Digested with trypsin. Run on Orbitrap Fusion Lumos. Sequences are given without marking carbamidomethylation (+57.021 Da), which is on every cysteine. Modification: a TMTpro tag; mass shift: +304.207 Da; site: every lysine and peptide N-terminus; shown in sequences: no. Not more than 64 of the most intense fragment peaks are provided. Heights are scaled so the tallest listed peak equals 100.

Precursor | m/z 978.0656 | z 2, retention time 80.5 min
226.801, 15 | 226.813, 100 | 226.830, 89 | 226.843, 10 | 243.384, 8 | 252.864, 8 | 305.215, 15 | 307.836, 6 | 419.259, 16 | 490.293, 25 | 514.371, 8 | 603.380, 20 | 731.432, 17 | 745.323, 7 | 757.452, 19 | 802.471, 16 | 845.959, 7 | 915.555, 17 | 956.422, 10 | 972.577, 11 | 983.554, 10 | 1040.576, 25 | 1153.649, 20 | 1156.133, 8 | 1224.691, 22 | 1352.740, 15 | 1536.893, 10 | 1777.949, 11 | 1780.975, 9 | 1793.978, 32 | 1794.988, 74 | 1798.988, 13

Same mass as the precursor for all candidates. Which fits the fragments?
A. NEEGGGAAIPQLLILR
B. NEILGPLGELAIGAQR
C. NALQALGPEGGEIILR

Choose C, NALQALGPEGGEIILR.

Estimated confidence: 99%
Ions assigned:
- tag ion, 305.22
- b1, 419.26
- b2, 490.29
- y4, 514.37
- b3, 603.38
- b4, 731.43
- y7, 757.45
- b5, 802.47
- b6, 915.56
- b7, 972.58
- y9, 983.55
- y10, 1040.58
- y11, 1153.65
- y12, 1224.69
- y13, 1352.74
- y15, 1536.89